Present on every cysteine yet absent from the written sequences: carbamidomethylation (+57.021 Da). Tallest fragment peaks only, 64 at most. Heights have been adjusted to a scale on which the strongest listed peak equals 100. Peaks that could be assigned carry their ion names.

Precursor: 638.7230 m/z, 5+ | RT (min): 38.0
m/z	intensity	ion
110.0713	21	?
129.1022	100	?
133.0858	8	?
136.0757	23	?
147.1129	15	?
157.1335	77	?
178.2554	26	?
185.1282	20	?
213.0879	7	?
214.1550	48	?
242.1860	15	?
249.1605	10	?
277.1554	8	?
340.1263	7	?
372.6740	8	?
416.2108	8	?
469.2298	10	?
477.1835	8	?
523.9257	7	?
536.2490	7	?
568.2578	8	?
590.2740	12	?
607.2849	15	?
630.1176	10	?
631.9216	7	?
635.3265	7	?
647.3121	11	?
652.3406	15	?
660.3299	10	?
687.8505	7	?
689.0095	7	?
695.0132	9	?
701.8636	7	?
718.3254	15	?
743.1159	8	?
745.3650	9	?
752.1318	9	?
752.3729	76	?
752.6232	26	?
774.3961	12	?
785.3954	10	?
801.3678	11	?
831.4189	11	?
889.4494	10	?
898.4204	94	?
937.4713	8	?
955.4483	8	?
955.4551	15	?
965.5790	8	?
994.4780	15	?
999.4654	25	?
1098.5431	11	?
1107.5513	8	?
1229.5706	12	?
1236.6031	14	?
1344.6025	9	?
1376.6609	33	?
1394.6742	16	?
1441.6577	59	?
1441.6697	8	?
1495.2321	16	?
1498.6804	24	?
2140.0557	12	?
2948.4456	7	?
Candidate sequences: none found

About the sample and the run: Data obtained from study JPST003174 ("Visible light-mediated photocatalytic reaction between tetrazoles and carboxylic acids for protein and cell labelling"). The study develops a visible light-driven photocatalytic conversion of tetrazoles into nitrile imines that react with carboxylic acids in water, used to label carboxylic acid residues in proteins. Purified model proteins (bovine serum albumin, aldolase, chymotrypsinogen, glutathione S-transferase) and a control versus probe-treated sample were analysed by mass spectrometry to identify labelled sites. Sample details: material: aldolase protein. The digesting enzyme was trypsin. The experiment used HCD for fragmentation.